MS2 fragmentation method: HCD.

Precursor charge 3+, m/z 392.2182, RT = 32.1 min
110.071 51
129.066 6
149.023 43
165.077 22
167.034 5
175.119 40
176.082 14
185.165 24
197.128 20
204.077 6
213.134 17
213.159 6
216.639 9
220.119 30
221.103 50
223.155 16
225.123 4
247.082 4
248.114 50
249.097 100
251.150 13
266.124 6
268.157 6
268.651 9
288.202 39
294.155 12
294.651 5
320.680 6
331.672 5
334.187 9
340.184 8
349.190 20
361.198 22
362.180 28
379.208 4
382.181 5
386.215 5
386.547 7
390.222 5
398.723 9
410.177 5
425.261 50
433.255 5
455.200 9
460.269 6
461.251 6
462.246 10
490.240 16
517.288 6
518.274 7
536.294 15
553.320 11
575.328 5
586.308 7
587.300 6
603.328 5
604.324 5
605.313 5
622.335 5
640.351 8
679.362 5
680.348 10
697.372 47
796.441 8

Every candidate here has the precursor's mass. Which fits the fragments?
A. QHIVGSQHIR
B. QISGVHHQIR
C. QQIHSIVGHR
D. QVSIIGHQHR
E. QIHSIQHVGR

A (QHIVGSQHIR).

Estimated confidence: firm
Assigned peaks: b2-NH3 (249.097) | H immonium (110.071) | b2-H2O (248.114) | y3 (425.261) | y6 (697.372) | y1 (175.119) | y2 (288.202) | b3-NH3 (362.180) | int(IV-CO) (185.165) | b3-H2O (361.198) | y6^2 (349.190) | y3^2 (213.134) | int(HI-CO) (223.155) | y4-NH3 (536.294) | int(HI) (251.150) | y4 (553.320) | y6-NH3 (680.348) | y4-NH3^2 (268.651) | y7^2 (398.723) | y7 (796.441) | y5 (640.351) | y6-H2O^2 (340.184) | prec-NH3^3 (386.547) | b5-NH3 (518.274) | b4-H2O (460.269) | b4-NH3 (461.251) | b5-H2O (517.288) | y5^2 (320.680) | int(IV) (213.159) | b2 (266.124) | b6 (622.335) | b6-H2O (604.324) | y6-H2O (679.362) | prec-H2O^3 (386.215) | int(GSQH) (410.177) | b3 (379.208)